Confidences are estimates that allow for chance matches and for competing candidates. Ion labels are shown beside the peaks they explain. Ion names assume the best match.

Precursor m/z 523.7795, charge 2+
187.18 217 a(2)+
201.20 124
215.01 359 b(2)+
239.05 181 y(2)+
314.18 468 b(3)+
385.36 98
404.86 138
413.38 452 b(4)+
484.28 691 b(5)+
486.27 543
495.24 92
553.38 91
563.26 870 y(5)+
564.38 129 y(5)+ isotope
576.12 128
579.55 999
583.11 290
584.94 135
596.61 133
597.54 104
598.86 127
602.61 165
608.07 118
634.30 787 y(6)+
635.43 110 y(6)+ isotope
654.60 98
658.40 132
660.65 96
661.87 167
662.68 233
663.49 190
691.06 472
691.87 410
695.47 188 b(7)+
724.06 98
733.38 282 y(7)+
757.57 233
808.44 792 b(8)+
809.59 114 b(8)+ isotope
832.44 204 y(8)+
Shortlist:
1. DVVVAPNLYG (99%)
Modified residues: none
Theoretical neutral mass: 1045.5444 Da
Precursor error: +0.0 ppm
Matched intensity: 52%
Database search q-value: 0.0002
Source protein: Homoisocitrate dehydrogenase (lys12, O14104)
Location: 246-255

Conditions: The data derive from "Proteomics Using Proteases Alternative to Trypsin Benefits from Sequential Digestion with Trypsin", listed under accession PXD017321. The origin of the sample is Schizosaccharomyces pombe OY26. Sample details: strain: oy26; material: whole cell lysate; extract: in-gel digest with AspN. Proteins were subjected to digestion with Asp-N. These are CID spectra acquired on LTQ Orbitrap Elite. Fragment masses are of low resolution, good to about 0.5 m/z.